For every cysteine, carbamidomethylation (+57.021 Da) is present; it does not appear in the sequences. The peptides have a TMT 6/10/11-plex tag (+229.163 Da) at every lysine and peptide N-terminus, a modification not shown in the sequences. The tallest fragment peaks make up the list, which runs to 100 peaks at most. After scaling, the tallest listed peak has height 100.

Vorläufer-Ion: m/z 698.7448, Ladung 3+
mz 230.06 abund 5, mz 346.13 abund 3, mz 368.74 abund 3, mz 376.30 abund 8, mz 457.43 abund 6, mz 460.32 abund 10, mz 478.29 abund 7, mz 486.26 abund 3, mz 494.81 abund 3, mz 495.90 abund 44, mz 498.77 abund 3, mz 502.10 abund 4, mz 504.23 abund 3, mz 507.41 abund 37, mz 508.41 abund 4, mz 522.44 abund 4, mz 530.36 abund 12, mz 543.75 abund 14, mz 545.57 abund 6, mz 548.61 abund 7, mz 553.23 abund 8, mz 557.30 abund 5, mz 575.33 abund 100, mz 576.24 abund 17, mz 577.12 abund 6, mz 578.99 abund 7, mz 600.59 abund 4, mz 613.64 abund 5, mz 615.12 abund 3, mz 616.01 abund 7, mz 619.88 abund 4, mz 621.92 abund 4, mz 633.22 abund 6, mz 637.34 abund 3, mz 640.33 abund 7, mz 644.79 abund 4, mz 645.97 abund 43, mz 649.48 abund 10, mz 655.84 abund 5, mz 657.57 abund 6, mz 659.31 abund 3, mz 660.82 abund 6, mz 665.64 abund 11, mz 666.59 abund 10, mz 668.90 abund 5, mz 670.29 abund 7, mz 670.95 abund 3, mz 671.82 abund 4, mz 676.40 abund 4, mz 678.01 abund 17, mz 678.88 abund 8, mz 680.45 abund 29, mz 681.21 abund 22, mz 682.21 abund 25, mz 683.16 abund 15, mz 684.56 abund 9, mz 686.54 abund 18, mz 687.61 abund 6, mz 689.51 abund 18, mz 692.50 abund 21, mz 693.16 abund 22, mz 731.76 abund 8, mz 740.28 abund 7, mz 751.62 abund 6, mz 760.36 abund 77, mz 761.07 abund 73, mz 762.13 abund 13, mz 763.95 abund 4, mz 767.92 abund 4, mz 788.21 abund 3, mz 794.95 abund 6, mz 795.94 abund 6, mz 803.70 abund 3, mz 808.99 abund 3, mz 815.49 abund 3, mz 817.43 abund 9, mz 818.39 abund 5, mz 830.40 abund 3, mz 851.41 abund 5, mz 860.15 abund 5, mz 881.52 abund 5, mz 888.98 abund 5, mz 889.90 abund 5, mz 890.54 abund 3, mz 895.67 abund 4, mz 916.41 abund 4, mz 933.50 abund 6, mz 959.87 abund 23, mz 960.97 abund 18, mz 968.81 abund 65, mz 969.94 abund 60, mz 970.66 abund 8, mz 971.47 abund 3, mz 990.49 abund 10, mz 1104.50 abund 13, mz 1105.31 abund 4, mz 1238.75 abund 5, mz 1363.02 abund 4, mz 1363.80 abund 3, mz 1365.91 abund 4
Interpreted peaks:
376.30  y1 +K
504.23  y2 +Q
990.49  y4 +KE
760.36  y7(2+) +GKD
507.41  y7(3+)
460.32  b2 +TE
575.33  b3 +N(+0.98)
1104.50  b6 +GKD
860.15  b9(2+) +KEQ
557.30  b3-H2O
543.75  b6-H2O(2+)
731.76  b7(2+) or y6(2+)
693.16  prec-H2O(3+)
576.24  b3 M+1
1105.31  b6 M+1
Top hit: TEN(+0.98)GKDKEQK
How sure: firm
Lower-ranked matches: -
PTMs: deamidation on N3; Elemental formula: C79[13C]16H160N18[15N]4O29; Monoisotopic mass: 2093.2140 Da; Mass error: -0.7 ppm; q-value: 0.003; Neutral mass: 2093.213 Da; Order not shown by the fragments: T1-E2, G4-D6, K7-E8

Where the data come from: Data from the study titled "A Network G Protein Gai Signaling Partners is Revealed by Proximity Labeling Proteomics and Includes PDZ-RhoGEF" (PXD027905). The biological source of the sample is Homo sapiens. Digestion protease: trypsin. The fragmentation method was CID, and the measurements were made on Orbitrap Fusion. Expect fragment mass errors of up to 0.5 m/z.